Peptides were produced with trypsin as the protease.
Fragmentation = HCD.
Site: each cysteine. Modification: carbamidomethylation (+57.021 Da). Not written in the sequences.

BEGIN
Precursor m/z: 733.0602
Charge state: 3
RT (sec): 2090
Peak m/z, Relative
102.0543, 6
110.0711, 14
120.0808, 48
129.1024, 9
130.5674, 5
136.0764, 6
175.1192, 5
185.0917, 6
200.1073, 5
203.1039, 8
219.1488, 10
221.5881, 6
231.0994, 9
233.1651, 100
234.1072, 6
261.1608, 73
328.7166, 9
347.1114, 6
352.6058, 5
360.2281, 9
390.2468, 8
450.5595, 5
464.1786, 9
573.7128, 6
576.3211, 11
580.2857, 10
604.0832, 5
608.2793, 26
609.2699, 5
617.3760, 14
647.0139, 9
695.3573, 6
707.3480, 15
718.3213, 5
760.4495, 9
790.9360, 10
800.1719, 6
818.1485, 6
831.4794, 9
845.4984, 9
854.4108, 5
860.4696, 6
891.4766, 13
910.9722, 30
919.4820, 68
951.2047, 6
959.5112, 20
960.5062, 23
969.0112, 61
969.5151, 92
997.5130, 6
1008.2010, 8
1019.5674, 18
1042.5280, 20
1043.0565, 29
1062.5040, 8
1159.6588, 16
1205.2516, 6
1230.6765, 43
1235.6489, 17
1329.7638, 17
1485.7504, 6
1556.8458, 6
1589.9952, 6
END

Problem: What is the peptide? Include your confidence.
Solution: {"LFVGAENHVASLNLDNISKR": "confident, 99%"}

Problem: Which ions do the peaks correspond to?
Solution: a2 (233.1651) | y18^2+ M+1 (969.5151) | b2 (261.1608) | y17^2+ (919.4820) | y18^2+ (969.0112) | imm(F) (120.0808) | y11 (1230.6765) | y17-NH3^2+ (910.9722) | y18-NH3^2+ (960.5062) | y8 (959.5112) | y19^2+ (1042.5280) | y12 (1329.7638) | y10 (1159.6588) | imm(H) (110.0711) | y5 (617.3760) | y14^2+ (790.9360) | b3 (360.2281) | y7 (845.4984) | y3 (390.2468) | imm(E) (102.0543) | y1 (175.1192)

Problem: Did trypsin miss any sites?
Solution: Yes, 1; the enzyme did not cut after K19.

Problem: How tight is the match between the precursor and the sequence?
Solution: The m/z should be 733.0623 in theory, so the error is -2.9 ppm.